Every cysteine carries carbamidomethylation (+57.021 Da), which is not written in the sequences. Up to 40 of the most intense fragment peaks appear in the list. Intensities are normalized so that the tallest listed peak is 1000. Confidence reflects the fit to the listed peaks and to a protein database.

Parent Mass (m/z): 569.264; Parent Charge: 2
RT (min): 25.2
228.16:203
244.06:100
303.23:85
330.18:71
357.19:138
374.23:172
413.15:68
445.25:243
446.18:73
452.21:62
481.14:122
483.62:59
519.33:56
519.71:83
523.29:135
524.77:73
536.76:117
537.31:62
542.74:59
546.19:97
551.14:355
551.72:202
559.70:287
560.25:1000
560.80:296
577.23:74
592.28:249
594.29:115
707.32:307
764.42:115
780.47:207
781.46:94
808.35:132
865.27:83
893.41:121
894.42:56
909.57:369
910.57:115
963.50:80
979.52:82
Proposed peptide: ASGNTDFAAQR - almost certain
PTMs: none
Calculated mass: 1136.5210 Da
Explained intensity: 47%
Cleavages seen: 8 of 10
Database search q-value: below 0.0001
Precursor neutral mass: 1136.513 Da
Peak identities: y2 303.23 | y3 374.23 | y4 445.25 | y5 592.28 | y6 707.32 | y7 808.35 | y9 979.52 | b4 330.18 | b6 546.19 | b8 764.42 | b10 963.50 | y3-NH3 357.19 | y10-H2O++ 524.77 | b5-H2O 413.15 | prec-H2O++ 560.25 | y4 iso1 446.18

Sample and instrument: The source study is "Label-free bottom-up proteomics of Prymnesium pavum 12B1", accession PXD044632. This one is from Prymnesium parvum. Experimental condition: strain: 12B1; material: lyophilized cell pellet; extract: tryptic peptides (urea/SDS lysate). The protease used was trypsin. The instrument in this experiment was Orbitrap Fusion; ions were fragmented by CID. Low-resolution MS/MS; allow 0.5 m/z on fragment masses.